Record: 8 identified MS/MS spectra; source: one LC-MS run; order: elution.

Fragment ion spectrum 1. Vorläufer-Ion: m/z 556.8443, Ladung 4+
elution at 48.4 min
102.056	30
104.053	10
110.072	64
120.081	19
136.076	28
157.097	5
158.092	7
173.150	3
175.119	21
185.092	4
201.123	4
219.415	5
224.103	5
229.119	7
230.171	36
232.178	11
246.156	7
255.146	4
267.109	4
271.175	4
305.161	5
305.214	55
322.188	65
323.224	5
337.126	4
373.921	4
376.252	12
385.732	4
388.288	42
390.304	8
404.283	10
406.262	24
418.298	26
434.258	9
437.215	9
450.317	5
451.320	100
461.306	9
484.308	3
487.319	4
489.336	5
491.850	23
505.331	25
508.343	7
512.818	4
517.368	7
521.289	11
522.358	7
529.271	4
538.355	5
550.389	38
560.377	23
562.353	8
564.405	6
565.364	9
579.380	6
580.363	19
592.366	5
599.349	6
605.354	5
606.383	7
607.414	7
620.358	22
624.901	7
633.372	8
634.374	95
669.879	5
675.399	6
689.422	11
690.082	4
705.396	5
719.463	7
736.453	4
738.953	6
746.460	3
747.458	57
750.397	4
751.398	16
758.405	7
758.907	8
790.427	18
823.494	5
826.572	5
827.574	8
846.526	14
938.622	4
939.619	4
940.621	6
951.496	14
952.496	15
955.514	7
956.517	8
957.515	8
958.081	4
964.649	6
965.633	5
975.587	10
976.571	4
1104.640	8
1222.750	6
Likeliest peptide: [TMTpro]-TVELVEEHK[TMTpro]VK[TMTpro] via the M+1 peak [almost certain, 99%]
Bond coverage: 10 of 10; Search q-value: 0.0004; Neutral mass: 2223.348 Da (M+1 peak)
Assigned peaks:
| m/z | ion |
|---|---|
| 451.320 | y1 |
| 634.374 | b3 |
| 110.072 | immonium H |
| 747.458 | b4 |
| 305.214 | cleaved tag |
| 550.389 | y2 |
| 102.056 | immonium E |
| 505.331 | b2 |
| 406.262 | b1 |
| 560.377 | y4++ |
| 491.850 | y3++ |
| 846.526 | b5 |
| 689.422 | y6++ |
| 624.901 | y5++ |
| 719.463 | a4 |
| 606.383 | a3 |
| 738.953 | y7++ |
| 373.921 | y4+++ |
| 487.319 | b2-H2O |

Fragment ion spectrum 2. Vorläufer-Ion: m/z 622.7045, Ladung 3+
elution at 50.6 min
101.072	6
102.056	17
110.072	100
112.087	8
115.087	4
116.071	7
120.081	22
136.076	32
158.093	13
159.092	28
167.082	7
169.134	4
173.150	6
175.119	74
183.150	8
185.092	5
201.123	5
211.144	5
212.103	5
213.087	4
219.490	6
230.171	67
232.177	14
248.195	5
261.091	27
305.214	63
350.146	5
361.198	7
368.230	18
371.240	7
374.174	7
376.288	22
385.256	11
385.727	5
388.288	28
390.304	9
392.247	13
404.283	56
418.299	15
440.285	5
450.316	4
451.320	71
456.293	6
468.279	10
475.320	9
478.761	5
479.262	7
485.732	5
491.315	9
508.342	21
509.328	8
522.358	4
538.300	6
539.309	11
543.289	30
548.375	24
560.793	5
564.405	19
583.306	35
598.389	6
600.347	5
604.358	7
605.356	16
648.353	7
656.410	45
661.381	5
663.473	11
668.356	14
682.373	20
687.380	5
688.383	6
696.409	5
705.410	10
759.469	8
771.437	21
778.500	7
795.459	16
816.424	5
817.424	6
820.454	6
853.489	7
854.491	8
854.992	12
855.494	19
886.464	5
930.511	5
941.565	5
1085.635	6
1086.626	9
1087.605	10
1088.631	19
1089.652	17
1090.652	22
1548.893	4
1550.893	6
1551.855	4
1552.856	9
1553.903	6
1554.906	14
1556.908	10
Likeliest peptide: [TMTpro]-IK[TMTpro]EDDISAPLR via the M+1 peak [almost certain, 99%]
Bond coverage: 7 of 10; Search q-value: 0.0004; Neutral mass: 1865.092 Da (M+1 peak)
Assigned peaks:
| m/z | ion |
|---|---|
| 175.119 | y1 |
| 305.214 | cleaved tag |
| 656.410 | y6 |
| 771.437 | y7 |
| 368.230 | y3-NH3 |
| 102.056 | immonium E |
| 605.356 | b5++ |
| 418.299 | b1 |
| 158.093 | y1-NH3 |
| 385.256 | y3 |
| 705.410 | b7++ |
| 390.304 | a1 |
| 112.087 | immonium R-NH3 |
| 456.293 | y4 |
| 886.464 | y8 |
| 696.409 | b7-H2O++ |

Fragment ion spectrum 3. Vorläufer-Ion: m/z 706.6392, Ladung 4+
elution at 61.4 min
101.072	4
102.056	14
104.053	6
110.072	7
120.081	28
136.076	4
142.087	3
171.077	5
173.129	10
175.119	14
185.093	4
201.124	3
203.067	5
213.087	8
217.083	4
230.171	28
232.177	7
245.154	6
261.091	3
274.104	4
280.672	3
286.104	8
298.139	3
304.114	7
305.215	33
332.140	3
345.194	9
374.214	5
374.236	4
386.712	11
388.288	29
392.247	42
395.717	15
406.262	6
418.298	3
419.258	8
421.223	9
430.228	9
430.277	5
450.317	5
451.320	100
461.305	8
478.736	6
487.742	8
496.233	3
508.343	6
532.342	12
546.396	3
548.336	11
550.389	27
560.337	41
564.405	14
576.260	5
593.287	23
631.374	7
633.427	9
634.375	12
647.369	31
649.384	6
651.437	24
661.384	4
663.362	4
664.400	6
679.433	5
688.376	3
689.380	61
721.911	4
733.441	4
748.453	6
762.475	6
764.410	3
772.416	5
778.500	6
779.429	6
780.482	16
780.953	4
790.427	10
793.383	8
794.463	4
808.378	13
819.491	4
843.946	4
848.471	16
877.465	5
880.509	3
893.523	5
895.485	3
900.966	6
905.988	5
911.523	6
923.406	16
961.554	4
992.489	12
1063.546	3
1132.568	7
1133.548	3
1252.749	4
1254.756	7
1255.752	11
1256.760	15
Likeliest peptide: [TMTpro]-SPAETSDASLK[TMTpro]DTMETVK[TMTpro] via the M+1 peak [almost certain, 99%]
Bond coverage: 14 of 17; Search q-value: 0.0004; Neutral mass: 2822.528 Da (M+1 peak)
Assigned peaks:
| m/z | ion |
|---|---|
| 451.320 | y1 |
| 689.380 | b4 |
| 392.247 | b1 |
| 560.337 | b3 |
| 305.215 | cleaved tag |
| 550.389 | y2 |
| 651.437 | y3 |
| 848.471 | b11++ |
| 780.482 | y4 |
| 102.056 | immonium E |
| 532.342 | a3 |
| 992.489 | b7 |
| 790.427 | b5 |
| 633.427 | y3-H2O |
| 286.104 | internal TSD-H2O |
| 461.305 | a2 |
| 304.114 | internal TSD |
| 631.374 | internal K[TMTpro]DT-H2O |
| 649.384 | internal K[TMTpro]DT |
| 748.453 | internal SLK[TMTpro]D |
| 762.475 | y4-H2O |
| 104.053 | immonium M |
| 911.523 | y5 |
| 905.988 | b12++ |
| 877.465 | b6 |
| 772.416 | b5-H2O |
| 274.104 | internal SDA |
| 661.384 | a4 |
| 298.139 | internal PAE |
| 880.509 | y10++ |

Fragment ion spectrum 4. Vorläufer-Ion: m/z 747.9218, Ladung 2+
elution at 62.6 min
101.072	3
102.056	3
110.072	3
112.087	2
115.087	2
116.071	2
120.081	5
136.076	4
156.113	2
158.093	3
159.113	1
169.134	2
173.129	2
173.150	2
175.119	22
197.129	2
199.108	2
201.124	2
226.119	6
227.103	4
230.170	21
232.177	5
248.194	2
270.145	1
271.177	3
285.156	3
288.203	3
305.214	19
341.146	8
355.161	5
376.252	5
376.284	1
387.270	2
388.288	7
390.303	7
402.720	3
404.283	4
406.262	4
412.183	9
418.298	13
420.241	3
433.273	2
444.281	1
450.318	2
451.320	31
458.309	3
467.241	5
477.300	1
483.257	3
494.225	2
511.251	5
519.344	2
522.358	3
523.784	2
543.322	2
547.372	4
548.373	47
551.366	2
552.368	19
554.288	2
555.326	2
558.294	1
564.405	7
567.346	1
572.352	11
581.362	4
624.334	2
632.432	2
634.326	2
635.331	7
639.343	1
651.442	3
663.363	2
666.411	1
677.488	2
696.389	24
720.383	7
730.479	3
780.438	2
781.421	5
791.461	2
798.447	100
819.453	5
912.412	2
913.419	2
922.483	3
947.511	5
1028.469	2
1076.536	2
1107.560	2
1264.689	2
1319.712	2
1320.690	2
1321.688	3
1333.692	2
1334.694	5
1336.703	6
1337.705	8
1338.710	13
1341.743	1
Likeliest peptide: [TMTpro]-LYDPENAVLR via the M+1 peak [almost certain, 99%]
Bond coverage: 8 of 9; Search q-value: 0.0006; Neutral mass: 1493.829 Da (M+1 peak)
Assigned peaks:
| m/z | ion |
|---|---|
| 798.447 | y7 |
| 696.389 | b3 |
| 175.119 | y1 |
| 305.214 | cleaved tag |
| 418.298 | b1 |
| 572.352 | y5 |
| 412.183 | internal PENA |
| 341.146 | internal PEN |
| 390.303 | a1 |
| 511.251 | internal PENAV |
| 781.421 | y7-NH3 |
| 136.076 | immonium Y |
| 581.362 | b2 |
| 271.177 | y2-NH3 |
| 158.093 | y1-NH3 |
| 102.056 | immonium E |
| 922.483 | b5 |
| 288.203 | y2 |
| 458.309 | y4 |
| 285.156 | internal NAV |
| 780.438 | y7-H2O |
| 555.326 | y5-NH3 |
| 112.087 | immonium R-NH3 |
| 624.334 | internal PENAVL |
| 1076.536 | y9 |
| 387.270 | y3 |
| 1107.560 | b7 |
| 1319.712 | b9 |

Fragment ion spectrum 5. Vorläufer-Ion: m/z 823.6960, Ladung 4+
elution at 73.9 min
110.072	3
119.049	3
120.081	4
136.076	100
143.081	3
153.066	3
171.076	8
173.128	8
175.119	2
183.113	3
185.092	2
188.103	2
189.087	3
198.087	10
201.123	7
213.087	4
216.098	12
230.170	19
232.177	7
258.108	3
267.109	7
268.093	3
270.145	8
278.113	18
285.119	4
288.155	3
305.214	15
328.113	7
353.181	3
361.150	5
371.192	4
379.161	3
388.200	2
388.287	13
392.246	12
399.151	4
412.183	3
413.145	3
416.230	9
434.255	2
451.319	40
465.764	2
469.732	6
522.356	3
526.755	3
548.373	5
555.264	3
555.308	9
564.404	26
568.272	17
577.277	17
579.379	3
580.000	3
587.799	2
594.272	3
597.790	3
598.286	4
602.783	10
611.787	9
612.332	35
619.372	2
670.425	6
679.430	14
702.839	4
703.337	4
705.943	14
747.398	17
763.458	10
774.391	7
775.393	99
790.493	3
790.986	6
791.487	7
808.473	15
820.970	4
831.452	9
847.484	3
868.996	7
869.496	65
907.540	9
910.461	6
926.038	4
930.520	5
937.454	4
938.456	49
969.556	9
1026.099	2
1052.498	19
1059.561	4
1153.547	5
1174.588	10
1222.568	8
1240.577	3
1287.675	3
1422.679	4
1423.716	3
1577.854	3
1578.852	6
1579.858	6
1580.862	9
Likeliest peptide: [TMTpro]-SYGYYNTSLSLPDDAK[TMTpro]VEDIK[TMTpro] via the M+1 peak [almost certain, 99%]
Bond coverage: 20 of 20; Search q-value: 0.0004; Neutral mass: 3290.755 Da (M+1 peak)
Assigned peaks:
| m/z | ion |
|---|---|
| 136.076 | immonium Y |
| 775.393 | b4 |
| 869.496 | y10++ |
| 938.456 | b5 |
| 451.319 | y1 |
| 612.332 | b3 |
| 564.404 | y2 |
| 1052.498 | b6 |
| 278.113 | internal YN |
| 747.398 | a4 |
| 305.214 | cleaved tag |
| 808.473 | y4 |
| 705.943 | y7++ |
| 679.430 | y3 |
| 216.098 | internal NT |
| 392.246 | b1 |
| 198.087 | internal NT-H2O |
| 763.458 | y8++ |
| 555.308 | b2 |
| 907.540 | y5 |
| 831.452 | internal PDDAK[TMTpro] |
| 969.556 | y12++ |
| 1222.568 | b8-H2O |
| 171.076 | internal TS-H2O |
| 270.145 | internal SLS-H2O |
| 173.128 | internal SL-CO |
| 201.123 | internal SL |
| 328.113 | internal PDD |
| 910.461 | a5 |
| 670.425 | y6++ |
| 930.520 | internal PDDAK[TMTpro]V |
| 361.150 | internal YNT-H2O |
| 1153.547 | b7 |
| 926.038 | y11++ |
| 1422.679 | b10-H2O |
| 213.087 | internal PD |
| 820.970 | y9++ |
| 399.151 | internal PDDA |
| 1240.577 | b8 |
| 189.087 | internal TS |
| 183.113 | internal SL-H2O |
| 288.155 | internal SLS |
| 580.000 | y10+++ |
| 379.161 | internal YNT |
| 619.372 | internal DAK[TMTpro] |
| 188.103 | internal NT-CO |
| 1026.099 | y13++ |
| 185.092 | internal PD-CO |

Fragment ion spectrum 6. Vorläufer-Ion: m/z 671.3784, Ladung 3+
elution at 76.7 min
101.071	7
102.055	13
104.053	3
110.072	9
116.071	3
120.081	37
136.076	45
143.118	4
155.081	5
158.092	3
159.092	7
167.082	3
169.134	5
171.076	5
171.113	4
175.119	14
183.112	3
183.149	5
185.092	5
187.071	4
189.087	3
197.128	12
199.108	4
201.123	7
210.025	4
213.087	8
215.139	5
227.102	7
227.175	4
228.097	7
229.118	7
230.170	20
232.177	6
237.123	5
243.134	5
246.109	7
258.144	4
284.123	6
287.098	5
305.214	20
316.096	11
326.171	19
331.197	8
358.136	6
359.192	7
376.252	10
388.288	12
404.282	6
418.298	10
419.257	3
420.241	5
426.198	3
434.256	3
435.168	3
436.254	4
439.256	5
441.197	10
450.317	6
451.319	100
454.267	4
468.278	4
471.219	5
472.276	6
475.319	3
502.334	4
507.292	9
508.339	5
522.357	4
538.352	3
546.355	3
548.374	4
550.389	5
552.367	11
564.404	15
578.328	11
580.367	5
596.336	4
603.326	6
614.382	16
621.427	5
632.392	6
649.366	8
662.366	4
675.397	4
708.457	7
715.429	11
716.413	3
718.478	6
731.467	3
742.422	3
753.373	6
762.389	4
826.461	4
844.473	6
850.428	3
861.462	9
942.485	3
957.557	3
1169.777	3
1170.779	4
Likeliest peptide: TSGLILAGNDILETYK[TMTpro] [almost certain, 99%]
Mass error: -1.4 ppm; Bond coverage: 10 of 15; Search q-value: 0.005; Neutral mass: 2011.113 Da
Assigned peaks:
| m/z | ion |
|---|---|
| 451.319 | y1 |
| 136.076 | immonium Y |
| 305.214 | cleaved tag |
| 614.382 | y2 |
| 102.055 | immonium E |
| 715.429 | y3 |
| 331.197 | a4 |
| 246.109 | b3 |
| 359.192 | b4 |
| 228.097 | b3-H2O |
| 844.473 | y4 |
| 358.136 | internal AGND |
| 472.276 | b5 |
| 287.098 | internal GND |
| 171.076 | b2-H2O |
| 826.461 | y4-H2O |
| 258.144 | internal SGL |
| 454.267 | b5-H2O |
| 189.087 | b2 |
| 957.557 | y5 |
| 942.485 | b10 |

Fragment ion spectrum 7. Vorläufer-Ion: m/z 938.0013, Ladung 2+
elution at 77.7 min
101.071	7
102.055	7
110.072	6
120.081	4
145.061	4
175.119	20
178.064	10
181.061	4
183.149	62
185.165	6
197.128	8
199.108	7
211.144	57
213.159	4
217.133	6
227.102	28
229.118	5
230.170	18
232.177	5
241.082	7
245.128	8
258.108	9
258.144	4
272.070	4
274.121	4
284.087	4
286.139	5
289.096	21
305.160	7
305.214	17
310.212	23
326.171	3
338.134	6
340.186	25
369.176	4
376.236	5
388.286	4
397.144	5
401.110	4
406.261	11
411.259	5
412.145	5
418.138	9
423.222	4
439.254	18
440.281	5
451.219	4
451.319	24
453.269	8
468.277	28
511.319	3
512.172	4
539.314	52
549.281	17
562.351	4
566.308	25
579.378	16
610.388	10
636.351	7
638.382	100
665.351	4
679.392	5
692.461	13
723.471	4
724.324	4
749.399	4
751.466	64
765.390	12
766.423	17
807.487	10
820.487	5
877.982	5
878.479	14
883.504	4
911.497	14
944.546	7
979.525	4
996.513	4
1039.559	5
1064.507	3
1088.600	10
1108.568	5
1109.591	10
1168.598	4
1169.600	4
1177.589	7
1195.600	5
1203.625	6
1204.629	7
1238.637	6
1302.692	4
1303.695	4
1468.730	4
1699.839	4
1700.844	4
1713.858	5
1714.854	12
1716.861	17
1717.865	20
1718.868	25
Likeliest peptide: [TMTpro]-TTEELTESIPFFR via the M+1 peak [almost certain, 99%]
Bond coverage: 9 of 12; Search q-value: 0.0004; Neutral mass: 1873.988 Da (M+1 peak)
Assigned peaks:
| m/z | ion |
|---|---|
| 566.308 | y4 |
| 175.119 | y1 |
| 766.423 | y6 |
| 305.214 | cleaved tag |
| 549.281 | y4-NH3 |
| 878.479 | b5 |
| 765.390 | b4 |
| 406.261 | b1 |
| 1109.591 | y9 |
| 305.160 | y2-NH3 |
| 102.055 | immonium E |
| 636.351 | b3 |
| 1177.589 | b8-H2O |
| 1238.637 | y10 |
| 1195.600 | b8 |
| 679.392 | y5 |
| 1108.568 | b7 |
| 120.081 | immonium F |
| 1468.730 | y12 |
| 749.399 | y6-NH3 |
| 996.513 | y8 |
| 979.525 | b6 |

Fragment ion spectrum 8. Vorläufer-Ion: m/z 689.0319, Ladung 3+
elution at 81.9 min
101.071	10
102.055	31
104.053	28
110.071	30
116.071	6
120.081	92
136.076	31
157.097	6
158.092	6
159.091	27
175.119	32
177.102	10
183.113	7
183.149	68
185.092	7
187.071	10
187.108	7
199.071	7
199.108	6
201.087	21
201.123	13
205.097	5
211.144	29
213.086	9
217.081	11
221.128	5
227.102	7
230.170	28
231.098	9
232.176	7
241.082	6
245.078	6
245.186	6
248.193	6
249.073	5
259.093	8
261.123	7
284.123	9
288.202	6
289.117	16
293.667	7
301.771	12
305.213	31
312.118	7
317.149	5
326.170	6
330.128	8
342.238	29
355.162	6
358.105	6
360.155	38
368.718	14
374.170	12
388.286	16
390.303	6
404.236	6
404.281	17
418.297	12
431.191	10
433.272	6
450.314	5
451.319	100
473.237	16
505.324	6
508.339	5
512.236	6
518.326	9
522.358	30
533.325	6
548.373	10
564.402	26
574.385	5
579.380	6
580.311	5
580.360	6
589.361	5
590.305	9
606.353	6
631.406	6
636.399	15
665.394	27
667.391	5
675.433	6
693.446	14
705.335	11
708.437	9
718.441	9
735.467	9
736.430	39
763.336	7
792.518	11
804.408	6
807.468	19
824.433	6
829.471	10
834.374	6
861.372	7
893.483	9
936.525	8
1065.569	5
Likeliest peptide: [TMTpro]-VGGFAAEEAMEDPIPIL via the M+2 peak [almost certain, 98%]
Bond coverage: 7 of 16; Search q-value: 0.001; Neutral mass: 2064.074 Da (M+2 peak)
Assigned peaks:
| m/z | ion |
|---|---|
| 120.081 | immonium F |
| 736.430 | b5 |
| 102.055 | immonium E |
| 305.213 | cleaved tag |
| 342.238 | y3 |
| 104.053 | immonium M |
| 665.394 | b4 |
| 807.468 | b6 |
| 404.281 | b1 |
| 708.437 | a5 |
| 518.326 | b3 |
| 330.128 | internal AEE |
| 312.118 | internal AEE-H2O |
| 326.170 | internal DPI |
| 245.186 | y2 |

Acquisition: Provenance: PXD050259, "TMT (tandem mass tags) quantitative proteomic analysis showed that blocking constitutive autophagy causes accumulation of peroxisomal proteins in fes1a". The sample material stems from Arabidopsis thaliana. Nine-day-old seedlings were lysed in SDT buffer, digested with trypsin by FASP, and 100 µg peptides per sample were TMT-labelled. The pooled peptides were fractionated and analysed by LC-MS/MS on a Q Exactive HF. Recorded for this sample: material: seedlings; medium: MS solid medium. The proteins underwent trypsin digestion. Mass spectrometer: Q Exactive HF. Fragmentation method: HCD.